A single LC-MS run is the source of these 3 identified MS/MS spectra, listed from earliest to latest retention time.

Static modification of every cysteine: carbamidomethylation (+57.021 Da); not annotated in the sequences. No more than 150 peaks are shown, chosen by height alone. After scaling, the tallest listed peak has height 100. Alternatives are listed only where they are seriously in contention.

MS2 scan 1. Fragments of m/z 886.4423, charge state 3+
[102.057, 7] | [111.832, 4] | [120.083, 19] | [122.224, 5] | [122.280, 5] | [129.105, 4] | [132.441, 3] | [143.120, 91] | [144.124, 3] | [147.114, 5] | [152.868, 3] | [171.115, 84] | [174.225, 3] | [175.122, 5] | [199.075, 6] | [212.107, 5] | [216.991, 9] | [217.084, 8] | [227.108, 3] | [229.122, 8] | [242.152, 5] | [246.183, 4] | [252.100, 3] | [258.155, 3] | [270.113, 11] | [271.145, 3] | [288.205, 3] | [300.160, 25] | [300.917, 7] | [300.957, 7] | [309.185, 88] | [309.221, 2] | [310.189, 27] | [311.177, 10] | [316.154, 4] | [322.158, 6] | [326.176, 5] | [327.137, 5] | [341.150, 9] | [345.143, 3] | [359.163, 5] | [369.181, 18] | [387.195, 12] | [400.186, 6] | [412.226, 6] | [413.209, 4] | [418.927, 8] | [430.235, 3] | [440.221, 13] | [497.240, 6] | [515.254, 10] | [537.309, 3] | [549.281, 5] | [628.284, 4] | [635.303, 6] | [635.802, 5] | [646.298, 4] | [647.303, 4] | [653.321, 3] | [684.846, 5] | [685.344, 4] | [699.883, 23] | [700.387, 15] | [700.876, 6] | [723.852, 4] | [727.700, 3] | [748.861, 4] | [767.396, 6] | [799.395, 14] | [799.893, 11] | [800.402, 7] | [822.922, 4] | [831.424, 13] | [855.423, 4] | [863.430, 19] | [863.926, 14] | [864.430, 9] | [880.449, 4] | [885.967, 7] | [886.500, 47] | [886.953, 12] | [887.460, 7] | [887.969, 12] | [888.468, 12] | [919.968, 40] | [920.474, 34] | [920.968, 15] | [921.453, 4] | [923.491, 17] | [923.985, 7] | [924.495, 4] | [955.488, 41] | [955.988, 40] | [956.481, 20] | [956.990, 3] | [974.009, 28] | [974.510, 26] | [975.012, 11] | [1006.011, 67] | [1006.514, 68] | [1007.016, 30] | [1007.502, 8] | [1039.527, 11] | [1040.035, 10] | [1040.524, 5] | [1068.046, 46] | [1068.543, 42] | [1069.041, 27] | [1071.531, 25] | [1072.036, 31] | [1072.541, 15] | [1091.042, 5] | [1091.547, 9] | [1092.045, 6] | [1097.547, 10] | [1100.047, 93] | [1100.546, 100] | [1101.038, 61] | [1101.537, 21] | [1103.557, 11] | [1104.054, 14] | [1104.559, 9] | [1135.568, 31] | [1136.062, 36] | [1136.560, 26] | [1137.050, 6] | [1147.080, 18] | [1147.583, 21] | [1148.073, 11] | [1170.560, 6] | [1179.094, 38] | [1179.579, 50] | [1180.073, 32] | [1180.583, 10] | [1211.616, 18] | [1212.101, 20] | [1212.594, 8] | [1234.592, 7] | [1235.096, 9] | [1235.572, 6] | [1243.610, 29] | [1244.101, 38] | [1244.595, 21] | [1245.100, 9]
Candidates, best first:
1) AVESAGMTALQTQVGDRYVVEEM(ox)R picked at isotope +1: 0.99
Annotated peaks:
102.057	imm(E)
143.120	a_2
144.124	a_2 iso1
171.115	b_2
175.122	y_1
199.075	internal-ES-H2O
217.084	internal-ES
229.122	internal-VE
242.152	internal-LQ
300.160	b_3
316.154	internal-VES
322.158	y_2
345.143	internal-ESAG
369.181	b_4-H2O
387.195	b_4
400.186	internal-QVGD
440.221	b_5-H2O
497.240	b_6-H2O
515.254	b_6
549.281	y_8²⁺
628.284	b_7-H2O
635.303	y_10²⁺
635.802	y_10²⁺ iso1
646.298	b_7
647.303	b_7 iso1
684.846	y_11²⁺
685.344	y_11²⁺ iso1
748.861	y_12²⁺
767.396	y_13-CH4SO²⁺
799.395	y_13²⁺
799.893	y_13²⁺ iso1
800.402	y_13²⁺ iso2
831.424	y_14-CH4SO²⁺
863.430	y_14²⁺
863.926	y_14²⁺ iso1
864.430	y_14²⁺ iso2
887.969	y_15-CH4SO²⁺
888.468	y_15-CH4SO²⁺ iso1
919.968	y_15²⁺
920.474	y_15²⁺ iso1
923.491	y_16-CH4SO²⁺
923.985	y_16-CH4SO²⁺ iso1
955.488	y_16²⁺
955.988	y_16²⁺ iso1
956.481	y_16²⁺ iso2
956.990	y_16²⁺ iso3
974.009	y_17-CH4SO²⁺
974.510	y_17-CH4SO²⁺ iso1
975.012	y_17-CH4SO²⁺ iso2
1006.011	y_17²⁺
1006.514	y_17²⁺ iso1
1007.016	y_17²⁺ iso2
1039.527	y_18-CH4SO²⁺
1040.035	y_18-CH4SO²⁺ iso1
1068.046	y_19-CH4SO²⁺
1068.543	y_19-CH4SO²⁺ iso1
1069.041	y_19-CH4SO²⁺ iso2
1071.531	y_18²⁺
1072.036	y_18²⁺ iso1
1072.541	y_18²⁺ iso2
1091.042	y_19-H2O²⁺
1091.547	y_19-NH3²⁺
1092.045	y_19-NH3²⁺ iso1
1097.547	y_8
1100.047	y_19²⁺
1100.546	y_19²⁺ iso1
1101.038	y_19²⁺ iso2
1101.537	y_19²⁺ iso3
1103.557	b_21²⁺
1104.054	b_21²⁺ iso1
1104.559	b_21²⁺ iso2
1135.568	y_20²⁺
1136.062	y_20²⁺ iso1
1136.560	y_20²⁺ iso2
1147.080	y_21-CH4SO²⁺
1147.583	y_21-CH4SO²⁺ iso1
1170.560	y_21-NH3²⁺
1179.094	y_21²⁺
1234.592	y_22-H2O²⁺
1235.096	y_22-H2O²⁺ iso1
1243.610	y_22²⁺

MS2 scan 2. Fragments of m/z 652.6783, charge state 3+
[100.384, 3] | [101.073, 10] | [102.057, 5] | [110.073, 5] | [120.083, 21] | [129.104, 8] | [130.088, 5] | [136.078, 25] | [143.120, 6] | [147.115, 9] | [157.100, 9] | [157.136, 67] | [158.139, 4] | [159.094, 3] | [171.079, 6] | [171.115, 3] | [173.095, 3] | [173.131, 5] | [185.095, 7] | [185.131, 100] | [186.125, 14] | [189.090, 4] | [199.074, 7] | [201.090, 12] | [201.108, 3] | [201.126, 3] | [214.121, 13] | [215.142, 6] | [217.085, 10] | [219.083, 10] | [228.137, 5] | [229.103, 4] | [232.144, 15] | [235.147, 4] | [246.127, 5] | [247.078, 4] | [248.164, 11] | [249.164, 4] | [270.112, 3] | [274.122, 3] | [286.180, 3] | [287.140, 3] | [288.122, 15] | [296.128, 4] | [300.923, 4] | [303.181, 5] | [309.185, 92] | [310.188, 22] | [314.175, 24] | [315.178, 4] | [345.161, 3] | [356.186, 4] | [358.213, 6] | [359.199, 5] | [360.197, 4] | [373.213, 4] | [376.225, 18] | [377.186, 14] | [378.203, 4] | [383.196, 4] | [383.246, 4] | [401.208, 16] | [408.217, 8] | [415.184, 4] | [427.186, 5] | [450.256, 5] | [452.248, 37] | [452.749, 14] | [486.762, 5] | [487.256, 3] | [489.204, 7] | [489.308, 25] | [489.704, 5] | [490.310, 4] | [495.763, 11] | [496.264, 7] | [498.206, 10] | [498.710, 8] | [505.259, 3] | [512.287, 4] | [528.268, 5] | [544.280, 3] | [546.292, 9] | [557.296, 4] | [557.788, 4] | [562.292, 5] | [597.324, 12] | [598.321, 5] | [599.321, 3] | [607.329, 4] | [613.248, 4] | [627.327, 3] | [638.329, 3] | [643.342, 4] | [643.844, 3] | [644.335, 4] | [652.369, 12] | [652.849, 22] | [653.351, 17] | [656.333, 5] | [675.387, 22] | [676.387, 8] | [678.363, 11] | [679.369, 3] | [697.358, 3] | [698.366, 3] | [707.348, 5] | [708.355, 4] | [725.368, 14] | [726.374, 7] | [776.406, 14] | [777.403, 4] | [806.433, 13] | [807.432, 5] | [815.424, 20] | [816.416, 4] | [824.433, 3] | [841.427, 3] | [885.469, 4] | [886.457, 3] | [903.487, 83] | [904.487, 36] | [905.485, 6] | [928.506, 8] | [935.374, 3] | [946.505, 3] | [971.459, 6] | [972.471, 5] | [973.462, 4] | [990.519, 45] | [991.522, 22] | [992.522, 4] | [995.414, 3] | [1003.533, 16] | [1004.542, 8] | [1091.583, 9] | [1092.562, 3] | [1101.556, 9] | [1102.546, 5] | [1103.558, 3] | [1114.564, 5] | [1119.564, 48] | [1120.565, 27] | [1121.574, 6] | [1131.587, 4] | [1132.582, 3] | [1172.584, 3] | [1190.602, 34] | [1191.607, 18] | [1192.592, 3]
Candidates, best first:
1) SPYTLYVQGGLTYEHVK picked at isotope +1: 0.90
Annotated peaks:
101.073	imm(Q)
102.057	imm(E)
110.073	imm(H)
129.104	y_1-H2O
130.088	y_1-NH3
136.078	imm(Y)
147.115	y_1
157.100	a_2
185.095	b_2
383.246	y_3
512.287	y_4
544.280	b_5-H2O
557.296	y_10-H2O²⁺
557.788	y_10-NH3²⁺
562.292	b_5
607.329	y_11-NH3²⁺
697.358	y_12²⁺
707.348	b_6-H2O
708.355	b_6-H2O iso1
725.368	b_6
726.374	b_6 iso1
776.406	y_6
777.403	y_6 iso1
824.433	b_7
928.506	y_8-H2O
946.505	y_8
1003.533	y_9
1004.542	y_9 iso1
1114.564	y_10-NH3
1131.587	y_10
1132.582	y_10 iso1

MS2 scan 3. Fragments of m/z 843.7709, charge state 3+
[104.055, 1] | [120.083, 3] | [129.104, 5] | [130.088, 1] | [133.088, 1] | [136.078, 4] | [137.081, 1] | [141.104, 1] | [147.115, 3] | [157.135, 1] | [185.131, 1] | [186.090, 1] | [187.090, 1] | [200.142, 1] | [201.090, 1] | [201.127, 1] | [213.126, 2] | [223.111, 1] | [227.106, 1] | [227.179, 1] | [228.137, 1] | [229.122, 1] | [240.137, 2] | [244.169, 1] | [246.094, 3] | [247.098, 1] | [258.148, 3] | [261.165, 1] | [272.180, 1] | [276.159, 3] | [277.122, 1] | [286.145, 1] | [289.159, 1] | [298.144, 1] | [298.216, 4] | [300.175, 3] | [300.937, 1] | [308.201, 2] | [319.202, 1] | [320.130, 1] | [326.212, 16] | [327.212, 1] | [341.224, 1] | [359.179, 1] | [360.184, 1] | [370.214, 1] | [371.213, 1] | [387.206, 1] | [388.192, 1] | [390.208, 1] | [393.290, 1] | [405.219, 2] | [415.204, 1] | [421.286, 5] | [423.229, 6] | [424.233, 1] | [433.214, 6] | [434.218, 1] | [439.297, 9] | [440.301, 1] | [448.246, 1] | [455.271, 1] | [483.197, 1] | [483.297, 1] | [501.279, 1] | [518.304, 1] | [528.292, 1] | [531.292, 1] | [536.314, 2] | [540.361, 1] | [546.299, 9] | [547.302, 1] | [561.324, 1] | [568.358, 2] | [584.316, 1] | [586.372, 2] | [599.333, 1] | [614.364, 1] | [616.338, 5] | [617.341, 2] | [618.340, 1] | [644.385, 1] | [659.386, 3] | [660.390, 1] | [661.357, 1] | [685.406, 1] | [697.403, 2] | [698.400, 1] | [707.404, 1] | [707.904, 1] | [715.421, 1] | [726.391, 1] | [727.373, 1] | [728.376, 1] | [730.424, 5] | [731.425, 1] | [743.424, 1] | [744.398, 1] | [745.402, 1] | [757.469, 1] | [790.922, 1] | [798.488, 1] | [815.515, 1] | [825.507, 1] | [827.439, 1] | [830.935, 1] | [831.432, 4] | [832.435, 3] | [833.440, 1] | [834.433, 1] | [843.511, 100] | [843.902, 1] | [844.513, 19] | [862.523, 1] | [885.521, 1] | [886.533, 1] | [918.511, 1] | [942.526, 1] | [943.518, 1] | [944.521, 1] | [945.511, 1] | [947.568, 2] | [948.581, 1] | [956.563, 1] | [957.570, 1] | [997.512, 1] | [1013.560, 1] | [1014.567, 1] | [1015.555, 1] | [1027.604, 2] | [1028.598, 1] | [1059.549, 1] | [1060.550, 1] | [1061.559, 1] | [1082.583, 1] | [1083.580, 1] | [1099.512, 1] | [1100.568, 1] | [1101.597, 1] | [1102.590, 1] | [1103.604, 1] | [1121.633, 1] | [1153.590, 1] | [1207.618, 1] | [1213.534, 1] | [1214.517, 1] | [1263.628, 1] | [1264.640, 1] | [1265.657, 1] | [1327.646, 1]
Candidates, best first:
1) ALGQIKEMAASYGFDISQPAETAK picked at isotope +3: 0.99
Annotated peaks:
104.055	imm(M)
120.083	imm(F)
129.104	y_1-H2O
130.088	y_1-NH3
136.078	imm(Y)
137.081	imm(Y) iso1
147.115	y_1
157.135	a_2
185.131	b_2
200.142	y_2-H2O
201.127	y_2-NH3
319.202	y_3
370.214	b_4
448.246	y_4
483.297	b_5
501.279	y_5-H2O
616.338	y_6
617.341	y_6 iso1
618.340	y_6 iso2
726.391	y_7-H2O
727.373	y_7-NH3
728.376	y_7-NH3 iso1
744.398	y_7
745.402	y_7 iso1
831.432	y_8
832.435	y_8 iso1
833.440	y_8 iso2
942.526	b_9
944.521	y_9
1013.560	b_10
1014.567	b_10 iso1
1059.549	y_10
1060.550	y_10 iso1
1061.559	y_10 iso2
1082.583	b_11-H2O
1083.580	b_11-H2O iso1
1263.628	y_12
1264.640	y_12 iso1

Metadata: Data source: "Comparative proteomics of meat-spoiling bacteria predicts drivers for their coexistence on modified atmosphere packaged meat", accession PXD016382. Sample details: material: bacterial cells; medium: meat simulation medium; time: exponential growth phase. For digestion, trypsin was used. Fragment spectra were generated by HCD and measured on Q Exactive HF-X.